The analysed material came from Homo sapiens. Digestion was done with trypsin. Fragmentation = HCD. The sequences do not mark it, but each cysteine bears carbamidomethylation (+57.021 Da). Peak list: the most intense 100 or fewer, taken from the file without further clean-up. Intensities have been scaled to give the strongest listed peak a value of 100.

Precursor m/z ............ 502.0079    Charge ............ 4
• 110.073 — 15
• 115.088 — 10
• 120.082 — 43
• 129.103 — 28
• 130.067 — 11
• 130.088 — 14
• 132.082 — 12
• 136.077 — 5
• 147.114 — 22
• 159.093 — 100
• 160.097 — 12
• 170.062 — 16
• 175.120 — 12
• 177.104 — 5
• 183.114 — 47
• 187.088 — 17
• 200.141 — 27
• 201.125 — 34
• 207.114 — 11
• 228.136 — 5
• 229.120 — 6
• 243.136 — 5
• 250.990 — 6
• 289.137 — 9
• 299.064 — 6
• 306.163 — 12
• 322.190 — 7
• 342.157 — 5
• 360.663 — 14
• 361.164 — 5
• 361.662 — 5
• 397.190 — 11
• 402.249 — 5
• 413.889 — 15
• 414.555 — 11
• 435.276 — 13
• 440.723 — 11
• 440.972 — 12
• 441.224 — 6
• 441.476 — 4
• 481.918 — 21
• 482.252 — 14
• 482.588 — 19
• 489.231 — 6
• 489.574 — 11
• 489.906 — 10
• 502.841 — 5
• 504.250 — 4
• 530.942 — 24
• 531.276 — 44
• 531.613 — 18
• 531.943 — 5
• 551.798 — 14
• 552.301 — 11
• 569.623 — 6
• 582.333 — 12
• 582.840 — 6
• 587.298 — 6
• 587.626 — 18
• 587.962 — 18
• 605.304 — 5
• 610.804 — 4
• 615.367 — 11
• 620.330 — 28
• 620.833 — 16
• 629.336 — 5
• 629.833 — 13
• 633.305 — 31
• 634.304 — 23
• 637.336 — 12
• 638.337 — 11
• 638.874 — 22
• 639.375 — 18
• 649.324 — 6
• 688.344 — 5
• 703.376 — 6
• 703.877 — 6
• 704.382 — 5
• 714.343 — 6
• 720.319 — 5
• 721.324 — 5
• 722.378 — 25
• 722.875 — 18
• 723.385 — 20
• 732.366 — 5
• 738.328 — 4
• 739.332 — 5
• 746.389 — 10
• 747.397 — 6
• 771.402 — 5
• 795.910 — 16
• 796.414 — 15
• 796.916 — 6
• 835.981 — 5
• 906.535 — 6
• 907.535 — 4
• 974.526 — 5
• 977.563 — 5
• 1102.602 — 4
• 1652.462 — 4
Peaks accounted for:
m/z 147.114: y1
m/z 974.526: y8
m/z 1102.602: y9
m/z 551.798: y9 2+
m/z 620.330: y10 2+
m/z 413.889: y10 3+
m/z 722.378: y12 2+
m/z 481.918: y12 3+
m/z 795.910: y13 2+
m/z 530.942: y13 3+
m/z 229.120: b2
m/z 129.103: y1-H2O
m/z 130.088: y1-NH3
m/z 771.402: y6-NH3
m/z 397.190: b3-H2O
m/z 201.125: a2
m/z 342.157: int. GFH
m/z 489.231: int. FGFH
m/z 110.073: imm. H
m/z 120.082: imm. F
m/z 159.093: imm. W
m/z 160.097: imm. W isotope
m/z 482.252: y12 3+ isotope
m/z 482.588: y12 3+ 2nd isotope
m/z 531.276: y13 3+ isotope
m/z 531.613: y13 3+ 2nd isotope
m/z 531.943: y13 3+ 3rd isotope
m/z 552.301: y9 2+ isotope
m/z 620.833: y10 2+ isotope
m/z 722.875: y12 2+ isotope
m/z 796.414: y13 2+ isotope
m/z 796.916: y13 2+ 2nd isotope
Putative peptide: EVWFGFHQSVRPAMWK [high]
Mass error: +9.8 ppm
Bonds covered: 7 of 15
Neutral mass: 2004.002 Da